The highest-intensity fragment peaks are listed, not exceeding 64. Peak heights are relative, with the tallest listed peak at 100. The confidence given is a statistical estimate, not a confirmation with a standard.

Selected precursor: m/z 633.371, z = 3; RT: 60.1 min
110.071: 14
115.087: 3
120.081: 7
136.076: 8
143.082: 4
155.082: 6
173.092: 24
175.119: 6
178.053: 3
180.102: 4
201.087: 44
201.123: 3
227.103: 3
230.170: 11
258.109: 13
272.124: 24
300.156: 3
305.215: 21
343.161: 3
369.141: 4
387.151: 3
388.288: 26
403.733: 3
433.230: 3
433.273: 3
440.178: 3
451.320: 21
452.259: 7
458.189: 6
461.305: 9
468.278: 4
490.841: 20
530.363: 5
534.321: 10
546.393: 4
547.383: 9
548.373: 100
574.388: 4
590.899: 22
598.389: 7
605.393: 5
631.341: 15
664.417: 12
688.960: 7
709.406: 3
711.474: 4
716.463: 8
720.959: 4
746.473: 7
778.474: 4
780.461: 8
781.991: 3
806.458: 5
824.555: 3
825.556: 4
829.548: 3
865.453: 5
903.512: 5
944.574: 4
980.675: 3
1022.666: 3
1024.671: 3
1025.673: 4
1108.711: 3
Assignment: AEAADLM[+15.9949]SLK[+304.2071]PK[+304.2071]
Posterior probability: 99%
Other possibilities: none
Calculated monoisotopic mass: 1897.0840 Da
Share of listed intensity explained: 64%
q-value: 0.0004
Protein match: Peroxiredoxin-like 2A (Prxl2a, Q9CYH2)
Location: 79-90
Order not fixed by the main ion series: A1-E2
Fragment ions:
110.071: 14 ?
115.087: 3 int(AA-CO)
120.081: 7 ?
136.076: 8 ?
143.082: 4 int(AA)
155.082: 6 ?
173.092: 24 a2
175.119: 6 ?
178.053: 3 ?
180.102: 4 ?
201.087: 44 b2
201.123: 3 int(SL)
227.103: 3 ?
230.170: 11 ?
258.109: 13 int(AAD)
272.124: 24 b3
300.156: 3 int(ADL)
305.215: 21 intact tag
343.161: 3 b4
369.141: 4 ?
387.151: 3 int(EAAD)
388.288: 26 ?
403.733: 3 ?
433.230: 3 ?
433.273: 3 ?
440.178: 3 b5-H2O
451.320: 21 y1
452.259: 7 ?
458.189: 6 b5
461.305: 9 ?
468.278: 4 ?
490.841: 20 y3++
530.363: 5 y2-H2O
534.321: 10 ?
546.393: 4 int(LK[+304.2071])
547.383: 9 y4++
548.373: 100 y2
574.388: 4 ?
590.899: 22 y5++
598.389: 7 ?
605.393: 5 ?
631.341: 15 ?
664.417: 12 y6++
688.960: 7 y7-CH4SO++
709.406: 3 ?
711.474: 4 ?
716.463: 8 ?
720.959: 4 y7++
746.473: 7 y8-CH4SO++
778.474: 4 y8++
780.461: 8 int(M[+15.9949]SLK[+304.2071])
781.991: 3 ?
806.458: 5 ?
824.555: 3 ?
825.556: 4 ?
829.548: 3 ?
865.453: 5 ?
903.512: 5 ?
944.574: 4 ?
980.675: 3 y3
1022.666: 3 ?
1024.671: 3 ?
1025.673: 4 ?
1108.711: 3 ?

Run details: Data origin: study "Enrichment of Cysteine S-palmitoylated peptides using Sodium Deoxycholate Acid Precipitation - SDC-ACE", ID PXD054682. Organisms in this study: Acyrthosiphon pisum and Mus musculus. Sample details: material: tissue membrane protein fraction (pooled TMT mix of six tissues); tmt channels: kidney, heart, brain, liver, brown adipose tissue, white adipose tissue (2 replicates each), tissue mixture; extract: SDC-ACE enriched de-palmitoylated peptides; method: TMTpro labelling, high pH RP fractionation, Orbitrap Exploris 480, HCD; fraction: high pH fraction 05. Enzyme: trypsin. Dissociation method: HCD.